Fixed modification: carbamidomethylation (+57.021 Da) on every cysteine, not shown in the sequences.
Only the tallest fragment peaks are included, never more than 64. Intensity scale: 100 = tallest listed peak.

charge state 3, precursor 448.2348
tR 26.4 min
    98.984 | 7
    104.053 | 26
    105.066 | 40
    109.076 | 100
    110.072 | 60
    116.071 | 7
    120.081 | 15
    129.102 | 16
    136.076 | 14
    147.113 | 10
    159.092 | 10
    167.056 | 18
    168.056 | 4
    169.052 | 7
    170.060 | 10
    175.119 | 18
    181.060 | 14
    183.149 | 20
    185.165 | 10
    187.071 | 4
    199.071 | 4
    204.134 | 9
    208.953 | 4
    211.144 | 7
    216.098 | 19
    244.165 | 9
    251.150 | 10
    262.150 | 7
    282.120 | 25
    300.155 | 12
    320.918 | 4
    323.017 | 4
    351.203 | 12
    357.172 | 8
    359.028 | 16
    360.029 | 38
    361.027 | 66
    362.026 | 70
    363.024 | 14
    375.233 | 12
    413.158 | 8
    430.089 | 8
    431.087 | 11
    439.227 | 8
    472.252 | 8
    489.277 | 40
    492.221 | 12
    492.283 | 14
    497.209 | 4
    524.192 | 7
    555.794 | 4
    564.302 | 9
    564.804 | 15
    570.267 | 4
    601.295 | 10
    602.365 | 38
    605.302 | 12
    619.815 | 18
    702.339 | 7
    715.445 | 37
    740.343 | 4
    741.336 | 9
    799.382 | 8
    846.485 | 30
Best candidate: SQSGHMLLNLSR (99%)
Modified residues: none
Molecular formula: C55H95N19O18S
Theoretical neutral mass: 1341.6823 Da
Error: +0.2 ppm
Bond coverage: 8 of 11
Fragment ions:
175.119: y1
262.150: y2
375.233: y3
489.277: y4
602.365: y5
715.445: y6
846.485: y7
564.302: y10++
216.098: b2
497.209: b5
741.336: b7
472.252: y4-NH3
555.794: y10-NH3++
619.815: y11-NH3++
199.071: b2-NH3
282.120: int. SGH
413.158: int. SGHM
104.053: imm M
110.072: imm H

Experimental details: The sample material stems from Homo sapiens. Fragmentation technique: HCD.